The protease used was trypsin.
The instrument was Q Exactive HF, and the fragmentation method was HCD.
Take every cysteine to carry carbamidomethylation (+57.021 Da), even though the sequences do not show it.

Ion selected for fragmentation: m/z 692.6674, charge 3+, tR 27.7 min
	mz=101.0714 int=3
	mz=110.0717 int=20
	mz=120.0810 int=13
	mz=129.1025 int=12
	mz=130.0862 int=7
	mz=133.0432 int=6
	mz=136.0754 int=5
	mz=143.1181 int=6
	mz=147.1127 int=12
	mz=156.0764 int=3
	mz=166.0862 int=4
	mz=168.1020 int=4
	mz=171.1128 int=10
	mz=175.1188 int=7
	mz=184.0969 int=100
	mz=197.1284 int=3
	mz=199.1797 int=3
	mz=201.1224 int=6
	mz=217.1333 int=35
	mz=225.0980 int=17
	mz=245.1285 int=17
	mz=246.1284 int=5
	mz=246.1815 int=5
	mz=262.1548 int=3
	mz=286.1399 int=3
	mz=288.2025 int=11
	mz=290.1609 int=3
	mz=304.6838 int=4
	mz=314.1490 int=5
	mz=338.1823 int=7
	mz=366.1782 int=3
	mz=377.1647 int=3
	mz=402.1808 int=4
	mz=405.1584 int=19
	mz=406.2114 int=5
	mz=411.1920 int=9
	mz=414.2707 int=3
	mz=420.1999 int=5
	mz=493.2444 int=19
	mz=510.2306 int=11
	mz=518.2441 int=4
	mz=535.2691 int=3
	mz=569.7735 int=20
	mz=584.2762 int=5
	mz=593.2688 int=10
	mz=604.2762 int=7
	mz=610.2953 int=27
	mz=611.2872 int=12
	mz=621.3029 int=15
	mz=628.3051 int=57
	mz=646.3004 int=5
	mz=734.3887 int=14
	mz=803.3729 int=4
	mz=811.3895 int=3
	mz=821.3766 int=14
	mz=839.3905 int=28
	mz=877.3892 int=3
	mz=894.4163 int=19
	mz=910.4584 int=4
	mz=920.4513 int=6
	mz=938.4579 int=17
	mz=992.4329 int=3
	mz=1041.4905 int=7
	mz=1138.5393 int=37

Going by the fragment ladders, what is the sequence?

Precursor m/z 692.6674, charge 3+, neutral mass 2074.980 Da.

y ions: C-terminus first, starting mass water plus a proton (19.018):
y1 147.1127: +128.0949 = K
y2 246.1815: +99.0688 = V
y3 406.2114: +160.0299 = C(+57.02)
y4 493.2444: +87.0330 = S
y5 621.3029: +128.0585 = Q
y6 734.3887: +113.0858 = L/I
y7 894.4163: +160.0276 = C(+57.02)
y8 1041.4905: +147.0742 = F
y9 1138.5393: +97.0488 = P
From the last y ion to the whole peptide (MH+): 937.45 = an unresolved gap

For the b series, read from the N-terminus and start from a proton (1.007):
b2 225.0980: +224.0907 = perhaps H + S (order unknown)
b3 338.1823: +113.0843 = L/I
b5 510.2306: +172.0483 = perhaps D + G (order unknown)
b ion 839.3905: +329.1599 = an unresolved gap
b ion 938.4579: +99.0674 = V

Result: (224.0907 Da)L(172.0483 Da)(329.1599 Da)VPFCLQSCVK, incomplete where a mass is shown. Each L may be isoleucine.

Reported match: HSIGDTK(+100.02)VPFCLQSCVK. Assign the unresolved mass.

HS accounts for the 224.0907 gap (calc. 224.091).
GD accounts for the 172.0483 gap (calc. 172.048).
TK(+100.02) accounts for the 329.1599 gap (calc. 329.159).
Whole peptide: calculated 2074.982 Da, measured 2074.980.

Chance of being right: 90%
Marked peaks:
101.0714 → imm Q
110.0717 → imm H
120.0810 → imm F
129.1025 → y(1)-H2O
130.0862 → y(1)-NH3
133.0432 → imm C(cam)
143.1181 → int(IG-CO)
147.1127 → y(1)
171.1128 → int(IG)
197.1284 → int(VP)
201.1224 → int(SI)
217.1333 → int(PF-CO)
225.0980 → b(2)
245.1285 → int(PF)
246.1815 → y(2)
286.1399 → int(IGD)
338.1823 → b(3)
402.1808 → int(CLQ)
405.1584 → int(PFC)
406.2114 → y(3)
411.1920 → b(7)-H2O^2
420.1999 → b(7)^2
493.2444 → y(4)
510.2306 → b(5)
518.2441 → int(PFCL)
569.7735 → y(9)^2
593.2688 → b(6)-H2O
604.2762 → y(5)-NH3
621.3029 → y(5)
646.3004 → int(PFCLQ)
734.3887 → y(6)
811.3895 → a(7)
821.3766 → b(7)-H2O
839.3905 → b(7)
877.3892 → y(7)-NH3
894.4163 → y(7)
910.4584 → a(8)
920.4513 → b(8)-H2O
938.4579 → b(8)
1041.4905 → y(8)
1138.5393 → y(9)